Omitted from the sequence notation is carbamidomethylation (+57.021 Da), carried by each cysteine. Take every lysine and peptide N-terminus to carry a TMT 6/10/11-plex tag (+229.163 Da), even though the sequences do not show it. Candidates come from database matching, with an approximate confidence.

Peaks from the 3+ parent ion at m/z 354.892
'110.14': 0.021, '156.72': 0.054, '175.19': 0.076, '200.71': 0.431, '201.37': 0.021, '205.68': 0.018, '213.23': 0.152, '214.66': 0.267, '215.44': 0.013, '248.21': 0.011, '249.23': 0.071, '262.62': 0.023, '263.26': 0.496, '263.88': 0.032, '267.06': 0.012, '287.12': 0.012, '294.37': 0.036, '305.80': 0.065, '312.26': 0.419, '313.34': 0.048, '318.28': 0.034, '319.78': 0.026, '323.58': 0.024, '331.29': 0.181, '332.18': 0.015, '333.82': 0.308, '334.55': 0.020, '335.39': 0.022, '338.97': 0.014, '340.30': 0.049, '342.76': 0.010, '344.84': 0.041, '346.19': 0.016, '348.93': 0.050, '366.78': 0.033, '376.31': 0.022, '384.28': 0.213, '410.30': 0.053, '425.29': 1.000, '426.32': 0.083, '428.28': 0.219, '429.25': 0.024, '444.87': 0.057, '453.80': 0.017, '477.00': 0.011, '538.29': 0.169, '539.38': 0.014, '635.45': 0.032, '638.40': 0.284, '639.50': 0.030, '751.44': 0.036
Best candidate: TPPLIHR
How sure: confident, 99%
Other contenders: -
Modified residues: only the fixed ones | Calculated mass: 1061.6549 Da | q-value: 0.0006 | Protein match: Serine/threonine-protein kinase CTR1 (PAPYR_4122, A0ABQ8UKI7) | Species: Paratrimastix pyriformis | Peptide ends: one end was not made by the enzyme | Stretches of unproven order: none
Peak annotations: 110.14 -> Imm-H, 156.72 -> y2²⁺, 175.19 -> y1, 213.23 -> y3²⁺, 214.66 -> b2²⁺, 263.26 -> b3²⁺, 312.26 -> y2, 318.28 -> y5²⁺, 319.78 -> b4²⁺, 331.29 -> b1, 366.78 -> y6²⁺, 376.31 -> b5²⁺, 410.30 -> b2-H2O, 425.29 -> y3, 426.32 -> y3 M+1, 428.28 -> b2, 429.25 -> b2 M+1, 444.87 -> b6²⁺, 538.29 -> y4, 539.38 -> y4 M+1, 635.45 -> y5, 638.40 -> b4, 639.50 -> b4 M+1, 751.44 -> b5

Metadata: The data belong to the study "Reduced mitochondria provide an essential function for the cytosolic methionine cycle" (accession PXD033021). The material is from Paratrimastix pyriformis. Experimental condition: material: cells; tmt channels: differential centrifugation subcellular fractions (LOPIT). The peptides come from proteins digested with trypsin. MS2 spectra: CID, acquired on Orbitrap Fusion. Expect fragment mass errors of up to 0.5 m/z.